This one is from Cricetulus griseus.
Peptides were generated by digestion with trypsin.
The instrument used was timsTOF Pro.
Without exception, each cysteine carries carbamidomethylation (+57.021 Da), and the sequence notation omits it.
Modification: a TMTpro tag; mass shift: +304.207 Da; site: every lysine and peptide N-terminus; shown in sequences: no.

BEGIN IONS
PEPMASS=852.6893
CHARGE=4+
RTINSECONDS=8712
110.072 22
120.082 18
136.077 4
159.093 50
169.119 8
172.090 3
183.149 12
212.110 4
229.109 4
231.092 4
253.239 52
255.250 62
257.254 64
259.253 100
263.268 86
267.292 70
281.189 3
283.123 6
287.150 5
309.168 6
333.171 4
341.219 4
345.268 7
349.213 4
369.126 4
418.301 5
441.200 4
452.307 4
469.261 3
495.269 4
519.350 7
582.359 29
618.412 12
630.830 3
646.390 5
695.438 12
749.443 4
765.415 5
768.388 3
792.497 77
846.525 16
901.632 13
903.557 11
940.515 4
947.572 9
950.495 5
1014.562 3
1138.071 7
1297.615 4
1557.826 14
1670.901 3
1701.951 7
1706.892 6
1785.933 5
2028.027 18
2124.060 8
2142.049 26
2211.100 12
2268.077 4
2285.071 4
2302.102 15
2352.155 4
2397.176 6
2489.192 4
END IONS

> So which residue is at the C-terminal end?
That is lysine (K).

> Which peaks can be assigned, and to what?
m/z 582.359: y2
m/z 695.438: y3
m/z 792.497: y4
m/z 418.301: b1
m/z 519.350: b2
m/z 618.412: b3
m/z 846.525: b5
m/z 947.572: b6
m/z 1557.826: b12
m/z 1670.901: b13
m/z 2028.027: b16
m/z 2142.049: b17
m/z 2302.102: b18
m/z 2124.060: b17-H2O
m/z 2285.071: b18-NH3
m/z 110.072: imm H
m/z 120.082: imm F
m/z 159.093: imm W

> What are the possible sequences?
LTVIDTPGFGDHINNENCWQPIMK
Certainty: firm

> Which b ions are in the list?
b1, b2, b3, b5, b6, b12, b13, b16, b17 and b18.

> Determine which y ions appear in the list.
y2, y3 and y4.

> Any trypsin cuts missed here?
Missed sites: 0.